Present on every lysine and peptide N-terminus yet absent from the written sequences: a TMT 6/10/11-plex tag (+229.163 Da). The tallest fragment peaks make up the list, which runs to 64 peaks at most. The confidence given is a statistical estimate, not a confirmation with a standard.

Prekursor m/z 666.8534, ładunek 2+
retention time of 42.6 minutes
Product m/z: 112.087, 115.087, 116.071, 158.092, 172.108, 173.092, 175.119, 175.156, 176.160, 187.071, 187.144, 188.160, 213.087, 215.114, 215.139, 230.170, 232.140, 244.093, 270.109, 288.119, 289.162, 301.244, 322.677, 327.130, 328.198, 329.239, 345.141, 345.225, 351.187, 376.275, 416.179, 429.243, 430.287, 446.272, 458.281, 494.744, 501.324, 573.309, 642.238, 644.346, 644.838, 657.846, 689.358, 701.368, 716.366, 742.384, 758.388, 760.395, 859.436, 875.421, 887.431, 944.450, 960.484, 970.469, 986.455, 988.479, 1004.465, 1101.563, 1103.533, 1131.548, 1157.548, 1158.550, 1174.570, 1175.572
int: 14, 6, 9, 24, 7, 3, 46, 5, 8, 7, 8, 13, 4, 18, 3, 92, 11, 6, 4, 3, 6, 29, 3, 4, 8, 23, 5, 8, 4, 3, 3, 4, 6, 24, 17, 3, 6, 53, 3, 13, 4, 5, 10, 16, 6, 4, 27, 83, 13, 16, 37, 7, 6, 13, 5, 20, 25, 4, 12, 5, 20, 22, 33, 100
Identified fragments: 112.09 imm R-NH3; 158.09 y1-NH3; 175.12 y1; 187.07 int. DA; 187.14 int. TL-CO; 215.11 y2-NH3; 215.14 int. TL; 230.17 intact tag; 232.14 y2; 244.09 int. DAG; 270.11 int. GET-H2O; 288.12 int. GET; 301.24 a1; 328.20 y3-NH3; 329.24 b1; 345.14 int. GGET; 345.23 y3; 429.24 y4-NH3; 430.29 a2; 446.27 y4; 458.28 b2; 573.31 b3; 644.35 b4; 657.85 precursor-H2O^2; 689.36 y7; 701.37 b5; 742.38 y8-H2O; 758.39 b6; 760.40 y8; 859.44 a7; 875.42 y9; 887.43 b7; 960.48 a8; 970.47 b8-H2O; 986.46 y10-H2O; 988.48 b8; 1004.47 y10; 1101.56 b9
Putative peptide: VEDAGGETLGR
Confidence in the match: 0.99
Modifications: only the fixed ones | Formula: C52[13C]4H94N15[15N]O21 | Calculated mass: 1331.6884 Da | Matched intensity: 70% | Cleavages seen: 10 of 10 | Cleavage: one end was not made by the enzyme

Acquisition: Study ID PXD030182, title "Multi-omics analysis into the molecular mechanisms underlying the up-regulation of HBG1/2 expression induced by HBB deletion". Taxonomy: Homo sapiens. Experimental condition: strain: HUDEP2; material: cells; mixed conditions: wild type and HBB knockout. Protein cleavage by trypsin. Acquired on LTQ Orbitrap with HCD.